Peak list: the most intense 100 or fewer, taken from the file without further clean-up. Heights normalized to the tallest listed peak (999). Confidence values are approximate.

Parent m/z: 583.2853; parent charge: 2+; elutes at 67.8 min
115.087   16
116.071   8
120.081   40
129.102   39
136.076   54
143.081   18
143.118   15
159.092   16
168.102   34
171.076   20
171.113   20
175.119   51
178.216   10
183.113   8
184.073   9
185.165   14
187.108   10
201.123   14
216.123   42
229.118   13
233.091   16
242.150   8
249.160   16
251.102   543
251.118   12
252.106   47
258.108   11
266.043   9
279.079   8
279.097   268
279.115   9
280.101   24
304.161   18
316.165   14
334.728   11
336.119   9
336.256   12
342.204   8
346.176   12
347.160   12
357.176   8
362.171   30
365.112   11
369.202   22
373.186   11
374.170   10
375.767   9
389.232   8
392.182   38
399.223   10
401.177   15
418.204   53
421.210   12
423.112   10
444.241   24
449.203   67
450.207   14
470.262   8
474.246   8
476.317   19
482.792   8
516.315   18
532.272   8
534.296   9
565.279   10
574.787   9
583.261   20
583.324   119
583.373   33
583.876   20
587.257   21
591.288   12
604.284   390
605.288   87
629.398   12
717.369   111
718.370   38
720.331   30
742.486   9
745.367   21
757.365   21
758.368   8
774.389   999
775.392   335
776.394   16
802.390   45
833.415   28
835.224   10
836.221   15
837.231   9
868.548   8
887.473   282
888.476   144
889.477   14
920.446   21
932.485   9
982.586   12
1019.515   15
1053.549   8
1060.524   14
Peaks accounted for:
- y1, 175.119
- y2, 304.161
- y3, 418.204
- y4, 604.284
- y5, 717.369
- y6, 774.389
- y7, 887.473
- y7++, 444.241
- b2, 279.097
- b3, 392.182
- b4, 449.203
- y3-NH3, 401.177
- y4-NH3, 587.257
- y6-NH3, 757.365
- b3-H2O, 374.170
- a2, 251.102
- a4, 421.210
- int. IG-CO, 143.118
- int. IG, 171.113
- Y immonium, 136.076
- W immonium, 159.092
- a2 isotope, 252.106
- b2 isotope, 280.101
- b4 isotope, 450.207
- y4 isotope, 605.288
- y5 isotope, 718.370
- y6-NH3 isotope, 758.368
- y6 isotope, 775.392
- y6 2nd isotope, 776.394
- y7 isotope, 888.476
- y7 2nd isotope, 889.477
Ranking:
- DYIGIWNER [99%]
Molecular formula: C53H76N14O16 | Calculated mass: 1164.5564 Da | Backbone bonds with an ion: 7 of 8 | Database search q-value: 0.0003 | Source protein: Galactocerebrosidase (GALC, P54803) | Protein positions: 191-199 | Species: Homo sapiens | Residues whose order the peaks leave open: D1-Y2

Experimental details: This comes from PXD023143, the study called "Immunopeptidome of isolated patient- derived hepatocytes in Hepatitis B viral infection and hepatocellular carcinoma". The sample comes from Homo sapiens. Conditions of this sample: extract: HLA-I bound peptides (immunoprecipitation). No protease step here; the peptides were measured undigested. MS/MS on Orbitrap Fusion Lumos, fragmentation by HCD.